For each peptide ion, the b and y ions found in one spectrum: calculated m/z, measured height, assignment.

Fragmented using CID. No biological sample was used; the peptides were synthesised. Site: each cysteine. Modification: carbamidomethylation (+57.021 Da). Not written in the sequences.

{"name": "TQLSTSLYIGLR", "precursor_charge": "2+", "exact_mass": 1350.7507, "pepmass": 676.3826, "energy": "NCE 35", "ions": [[230.11, 29, "b2"], [288.20, 6, "y2"], [343.20, 21, "b3"], [345.22, 35, "y3"], [411.25, 1, "y7(2+)"], [430.23, 11, "b4"], [458.31, 32, "y4"], [505.29, 1, "y9(2+)"], [531.28, 7, "b5"], [561.83, 11, "y10(2+)"], [618.31, 5, "b6"], [621.37, 61, "y5"], [625.86, 3, "y11(2+)"], [731.39, 8, "b7"], [734.46, 27, "y6"], [821.49, 45, "y7"], [894.46, 9, "b8"], [922.54, 39, "y8"], [1007.54, 15, "b9"], [1009.57, 92, "y9"], [1064.56, 5, "b10"], [1122.65, 100, "y10"], [1177.65, 21, "b11"]]}

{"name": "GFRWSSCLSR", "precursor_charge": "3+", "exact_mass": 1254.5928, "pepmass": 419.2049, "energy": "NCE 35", "ions": [[175.12, 15, "y1"], [181.10, 1, "b3(2+)"], [188.12, 3, "y3(2+)"], [205.10, 5, "b2"], [262.15, 44, "y2"], [268.14, 22, "y4(2+)"], [274.14, 6, "b4(2+)"], [311.65, 13, "y5(2+)"], [317.66, 15, "b5(2+)"], [355.17, 6, "y6(2+)"], [361.17, 35, "b6(2+)"], [361.20, 35, "b3"], [375.24, 100, "y3"], [441.19, 37, "b7(2+)"], [448.21, 10, "y7(2+)"], [497.73, 12, "b8(2+)"], [526.26, 70, "y8(2+)"], [535.27, 67, "y4"], [541.25, 3, "b9(2+)"], [547.28, 11, "b4"], [599.79, 3, "y9(2+)"], [622.30, 16, "y5"], [634.31, 13, "b5"], [709.33, 3, "y6"], [721.34, 11, "b6"], [881.37, 3, "b7"], [895.41, 1, "y7"], [994.46, 1, "b8"]]}

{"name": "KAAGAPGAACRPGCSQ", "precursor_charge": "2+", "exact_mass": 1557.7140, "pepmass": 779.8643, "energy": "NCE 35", "ions": [[234.11, 1, "y2"], [271.18, 3, "b3"], [312.68, 1, "b8(2+)"], [328.20, 3, "b4"], [394.14, 1, "y3"], [399.24, 24, "b5"], [428.21, 1, "b10(2+)"], [451.16, 1, "y4"], [468.19, 1, "y8(2+)"], [496.29, 2, "b6"], [503.71, 1, "y9(2+)"], [506.26, 1, "b11(2+)"], [532.22, 1, "y10(2+)"], [548.21, 11, "y5"], [553.31, 1, "b7"], [580.75, 16, "y11(2+)"], [583.30, 1, "b13(2+)"], [616.27, 2, "y12(2+)"], [624.35, 4, "b8"], [644.78, 1, "y13(2+)"], [663.31, 4, "b14(2+)"], [680.30, 4, "y14(2+)"], [695.38, 3, "b9"], [704.31, 5, "y6"], [706.83, 9, "b15(2+)"], [715.82, 10, "y15(2+)"], [855.41, 2, "b10"], [864.35, 7, "y7"], [935.38, 11, "y8"], [1006.42, 4, "y9"], [1011.52, 8, "b11"], [1063.44, 6, "y10"], [1108.57, 1, "b12"], [1160.49, 100, "y11"], [1165.59, 1, "b13"], [1231.53, 4, "y12"], [1288.55, 7, "y13"], [1325.62, 1, "b14"], [1359.59, 6, "y14"], [1412.65, 1, "b15"], [1430.63, 4, "y15"]]}

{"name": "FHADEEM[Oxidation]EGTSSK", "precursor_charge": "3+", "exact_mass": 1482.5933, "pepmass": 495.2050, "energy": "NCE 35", "ions": [[143.07, 1, "b2(2+)"], [147.11, 1, "y1"], [161.09, 1, "y3(2+)"], [211.62, 1, "y4(2+)"], [234.14, 4, "y2"], [236.10, 1, "b4(2+)"], [240.13, 1, "y5(2+)"], [285.13, 6, "b2"], [300.62, 1, "b5(2+)"], [304.65, 2, "y6(2+)"], [321.18, 7, "y3"], [356.17, 9, "b3"], [365.15, 15, "b6(2+)"], [378.17, 42, "y7(2+)"], [422.22, 12, "y4"], [438.66, 100, "b7(2+)"], [442.69, 6, "y8(2+)"], [471.20, 25, "b4"], [479.25, 64, "y5"], [503.18, 8, "b8(2+)"], [507.21, 1, "y9(2+)"], [531.70, 8, "b9(2+)"], [582.22, 10, "b10(2+)"], [600.24, 20, "y11(2+)"], [600.24, 20, "b5"], [608.29, 70, "y6"], [625.74, 1, "b11(2+)"], [668.77, 1, "y12(2+)"], [669.25, 2, "b12(2+)"], [729.28, 42, "b6"], [755.32, 11, "y7"], [876.32, 6, "b7"], [884.37, 1, "y8"], [1005.36, 1, "b8"], [1013.41, 1, "y9"], [1062.38, 1, "b9"], [1128.44, 1, "y10"]]}

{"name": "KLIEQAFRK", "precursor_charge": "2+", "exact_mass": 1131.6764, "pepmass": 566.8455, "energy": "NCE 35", "ions": [[242.19, 4, "b2"], [261.16, 1, "y4(2+)"], [303.21, 3, "y2"], [325.19, 1, "y5(2+)"], [342.21, 1, "b6(2+)"], [355.27, 7, "b3"], [389.71, 4, "y6(2+)"], [415.74, 1, "b7(2+)"], [446.26, 21, "y7(2+)"], [450.28, 8, "y3"], [484.31, 20, "b4"], [493.79, 41, "b8(2+)"], [502.80, 100, "y8(2+)"], [521.32, 17, "y4"], [612.37, 2, "b5"], [649.38, 23, "y5"], [683.41, 3, "b6"], [778.42, 27, "y6"], [830.48, 4, "b7"], [891.50, 29, "y7"], [986.58, 9, "b8"], [1004.59, 20, "y8"]]}

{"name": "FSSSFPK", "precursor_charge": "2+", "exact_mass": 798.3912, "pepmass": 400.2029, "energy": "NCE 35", "ions": [[147.11, 1, "y1"], [235.11, 42, "b2"], [244.17, 5, "y2"], [283.15, 1, "y5(2+)"], [322.14, 1, "b3"], [326.67, 1, "y6(2+)"], [391.23, 68, "y3"], [409.17, 1, "b4"], [478.27, 6, "y4"], [556.24, 2, "b5"], [565.30, 100, "y5"], [652.33, 29, "y6"], [653.29, 7, "b6"]]}

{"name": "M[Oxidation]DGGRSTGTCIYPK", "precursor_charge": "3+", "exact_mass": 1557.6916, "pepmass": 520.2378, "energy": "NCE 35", "ions": [[147.11, 1, "y1"], [204.12, 1, "y3(2+)"], [244.17, 15, "y2"], [260.66, 1, "y4(2+)"], [263.07, 10, "b2"], [267.11, 1, "b5(2+)"], [310.63, 1, "b6(2+)"], [320.09, 2, "b3"], [340.68, 5, "y5(2+)"], [361.15, 4, "b7(2+)"], [377.11, 2, "b4"], [389.66, 3, "b8(2+)"], [391.20, 6, "y6(2+)"], [407.23, 8, "y3"], [419.71, 4, "y7(2+)"], [440.18, 3, "b9(2+)"], [513.75, 4, "y9(2+)"], [520.20, 1, "b10(2+)"], [520.31, 1, "y4"], [533.21, 1, "b5"], [576.74, 5, "b11(2+)"], [591.80, 2, "y10(2+)"], [620.25, 13, "b6"], [620.31, 13, "y11(2+)"], [648.82, 100, "y12(2+)"], [658.27, 5, "b12(2+)"], [680.34, 17, "y5"], [706.34, 37, "y13(2+)"], [706.80, 37, "b13(2+)"], [721.29, 4, "b7"], [778.31, 2, "b8"], [781.39, 3, "y6"], [838.41, 5, "y7"], [879.36, 1, "b9"], [939.46, 1, "y8"], [1026.49, 1, "y9"], [1039.39, 1, "b10"], [1152.48, 1, "b11"], [1315.54, 1, "b12"]]}

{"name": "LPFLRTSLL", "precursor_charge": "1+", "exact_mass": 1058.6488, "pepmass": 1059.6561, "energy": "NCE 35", "ions": [[332.22, 1, "y3"], [358.21, 10, "b3"], [433.27, 1, "y4"], [471.30, 5, "b4"], [589.37, 6, "y5"], [627.40, 26, "b5"], [702.45, 8, "y6"], [728.45, 5, "b6"], [815.48, 9, "b7"], [849.52, 15, "y7"], [928.56, 44, "b8"], [946.57, 100, "y8"]]}

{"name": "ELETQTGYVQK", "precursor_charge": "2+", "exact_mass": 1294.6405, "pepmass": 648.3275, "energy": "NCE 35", "ions": [[243.13, 6, "b2"], [275.17, 14, "y2"], [348.19, 1, "y6(2+)"], [372.18, 8, "b3"], [374.24, 32, "y3"], [412.22, 1, "y7(2+)"], [462.74, 13, "y8(2+)"], [473.22, 5, "b4"], [527.26, 13, "y9(2+)"], [537.30, 25, "y4"], [594.32, 69, "y5"], [601.28, 14, "b5"], [695.37, 100, "y6"], [702.33, 10, "b6"], [759.35, 5, "b7"], [823.43, 38, "y7"], [922.42, 11, "b8"], [924.48, 53, "y8"], [1021.48, 13, "b9"], [1053.52, 30, "y9"], [1149.54, 13, "b10"]]}